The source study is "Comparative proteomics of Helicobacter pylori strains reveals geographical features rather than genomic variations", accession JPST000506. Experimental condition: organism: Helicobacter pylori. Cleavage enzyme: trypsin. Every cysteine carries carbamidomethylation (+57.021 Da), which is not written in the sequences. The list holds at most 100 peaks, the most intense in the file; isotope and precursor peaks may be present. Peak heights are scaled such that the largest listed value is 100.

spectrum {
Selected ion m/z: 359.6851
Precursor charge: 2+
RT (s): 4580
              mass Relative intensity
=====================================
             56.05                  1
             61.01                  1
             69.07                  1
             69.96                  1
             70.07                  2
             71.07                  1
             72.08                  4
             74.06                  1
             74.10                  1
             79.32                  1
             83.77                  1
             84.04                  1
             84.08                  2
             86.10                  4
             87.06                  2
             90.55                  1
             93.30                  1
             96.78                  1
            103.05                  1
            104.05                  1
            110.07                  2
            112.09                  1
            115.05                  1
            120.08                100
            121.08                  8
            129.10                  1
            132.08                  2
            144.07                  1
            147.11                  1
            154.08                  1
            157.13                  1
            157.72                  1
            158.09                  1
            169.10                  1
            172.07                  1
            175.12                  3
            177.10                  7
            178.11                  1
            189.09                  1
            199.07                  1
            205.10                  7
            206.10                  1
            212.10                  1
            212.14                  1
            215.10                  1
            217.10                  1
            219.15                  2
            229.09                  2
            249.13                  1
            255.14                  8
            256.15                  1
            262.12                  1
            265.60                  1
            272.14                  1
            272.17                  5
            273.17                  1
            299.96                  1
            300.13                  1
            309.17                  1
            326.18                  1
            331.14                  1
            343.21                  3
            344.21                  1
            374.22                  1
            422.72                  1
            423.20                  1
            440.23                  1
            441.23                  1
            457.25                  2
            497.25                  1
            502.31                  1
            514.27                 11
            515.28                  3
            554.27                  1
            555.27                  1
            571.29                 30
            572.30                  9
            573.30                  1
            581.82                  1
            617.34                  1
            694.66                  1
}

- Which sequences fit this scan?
  FGGNAPR (near certain)

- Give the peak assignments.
  imm. P	70.07
imm. N	87.06
imm. R-NH3	112.09
internal GG	115.05
imm. F	120.08
imm. F isotope	121.08
y1-NH3+	158.09
internal AP	169.10
internal GN	172.07
y1+	175.12
a2+	177.10
a2+ isotope	178.11
b2+	205.10
b2+ isotope	206.10
internal GGN	229.09
y5-NH3++	249.13
y2-NH3+	255.14
y2-NH3+ isotope	256.15
b3+	262.12
y2+	272.17
y2+ isotope	273.17
internal GGNA	300.13
y3-NH3+	326.18
y3+	343.21
y3+ isotope	344.21
y4-NH3+	440.23
y4-NH3+ isotope	441.23
y4+	457.25
y5-NH3+	497.25
y5+	514.27
y5+ isotope	515.28
y6-NH3+	554.27
y6-NH3+ isotope	555.27
y6+	571.29
y6+ isotope	572.30
y6+ 2nd isotope	573.30

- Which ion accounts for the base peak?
  At m/z 120.08: imm. F, corresponding to the immonium ion of phenylalanine.

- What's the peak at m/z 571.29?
  m/z 571.29 is y6+: the last 6 residues (GGNAPR), charge 1+.